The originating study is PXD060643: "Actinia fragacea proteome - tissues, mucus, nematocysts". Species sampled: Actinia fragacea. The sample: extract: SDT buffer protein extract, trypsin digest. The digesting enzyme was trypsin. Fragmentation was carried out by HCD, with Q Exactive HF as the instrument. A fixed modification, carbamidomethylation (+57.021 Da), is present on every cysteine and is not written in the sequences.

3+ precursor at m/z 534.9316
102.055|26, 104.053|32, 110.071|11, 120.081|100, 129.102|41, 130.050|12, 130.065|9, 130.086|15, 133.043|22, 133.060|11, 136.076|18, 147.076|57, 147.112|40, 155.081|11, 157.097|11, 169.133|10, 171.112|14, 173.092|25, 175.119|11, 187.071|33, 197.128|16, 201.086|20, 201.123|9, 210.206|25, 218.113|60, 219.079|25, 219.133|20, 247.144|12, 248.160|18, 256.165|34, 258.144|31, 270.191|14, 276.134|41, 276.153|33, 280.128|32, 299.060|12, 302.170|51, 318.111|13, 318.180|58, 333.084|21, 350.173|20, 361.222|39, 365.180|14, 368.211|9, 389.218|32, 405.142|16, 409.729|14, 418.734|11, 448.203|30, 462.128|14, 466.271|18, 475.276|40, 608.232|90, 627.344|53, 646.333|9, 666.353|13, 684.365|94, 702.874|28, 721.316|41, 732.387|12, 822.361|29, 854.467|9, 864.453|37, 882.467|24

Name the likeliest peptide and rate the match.
IRLEDGPTICGDEK
Assignment confidence: 99%

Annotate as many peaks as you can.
[(147.112, "y1"), (276.153, "y2"), (448.203, "y4"), (608.232, "y5"), (721.316, "y6"), (822.361, "y7"), (270.191, "b2"), (627.344, "b5"), (684.365, "b6"), (882.467, "b8"), (129.102, "y1-H2O"), (130.086, "y1-NH3"), (258.144, "y2-H2O"), (666.353, "b6-H2O"), (864.453, "b8-H2O"), (854.467, "a8"), (333.084, "CGD internal"), (462.128, "CGDE internal"), (102.055, "imm E"), (133.043, "imm C(cam)")]